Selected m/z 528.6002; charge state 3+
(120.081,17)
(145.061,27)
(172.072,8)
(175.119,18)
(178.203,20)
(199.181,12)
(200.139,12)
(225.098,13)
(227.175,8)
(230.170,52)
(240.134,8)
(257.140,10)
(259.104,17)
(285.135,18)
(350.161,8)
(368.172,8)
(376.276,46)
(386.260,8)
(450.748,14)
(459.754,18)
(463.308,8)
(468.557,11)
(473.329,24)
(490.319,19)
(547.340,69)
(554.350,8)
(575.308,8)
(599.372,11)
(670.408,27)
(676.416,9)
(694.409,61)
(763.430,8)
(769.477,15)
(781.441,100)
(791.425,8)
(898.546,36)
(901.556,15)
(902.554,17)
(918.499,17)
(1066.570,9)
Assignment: SGNIM[Oxidation]FHSFGNK[TMT6plex]
Assignment confidence: very strong
Monoisotopic mass: 1582.7765 Da; Explained intensity: 63%; Bonds covered: 8 of 11; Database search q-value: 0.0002; Protein: Acetyl-CoA carboxylase 2 (Acacb, E9Q4Z2); Location: 1662-1673; Precursor neutral mass: 1582.779 Da; Order not fixed by the main ion series: S1-G2, I4-F6
Peak annotations: 781.441 y5, 547.340 y3, 694.409 y4, 230.170 intact tag, 376.276 y1, 145.061 b2, 490.319 y2, 459.754 y6^2, 285.135 FH internal, 918.499 y6, 259.104 b3, 120.081 imm(F), 450.748 y6-H2O^2, 225.098 HS internal, 257.140 FH-CO internal, 172.072 GN internal, 763.430 y5-H2O

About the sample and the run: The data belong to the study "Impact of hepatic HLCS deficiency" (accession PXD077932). The sample under study is from Mus musculus. Experimental condition: run type: fraction series; material: liver; genotype: Hlcs floxed; time: 24 h fasted; tmt mix: eGFP-injected control and iCre-injected Hlcs liver knockout; fraction: 1. The digesting enzyme was trypsin. Instrument used: Orbitrap Fusion Lumos. Fragmentation used: HCD.